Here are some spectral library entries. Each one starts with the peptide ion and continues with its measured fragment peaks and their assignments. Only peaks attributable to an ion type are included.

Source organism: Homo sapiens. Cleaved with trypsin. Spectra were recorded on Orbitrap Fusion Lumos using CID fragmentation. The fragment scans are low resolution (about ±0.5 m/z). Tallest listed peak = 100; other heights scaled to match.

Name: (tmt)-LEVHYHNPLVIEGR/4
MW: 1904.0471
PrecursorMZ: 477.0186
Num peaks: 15
232.1 28 y2
237.6 7 y4^2
287.1 5 y5^2
361.2 19 y3
362.1 4 y3 M+1
375.0 31 b7^3
392.3 6 y7^2
407.3 64 b8^3
444.2 7 a2
445.0 100 b9^3
561.9 64 b7^2
573.3 82 y5
574.3 17 y5 M+1
666.7 32 b9^2
716.5 32 b10^2
Match confidence: 99%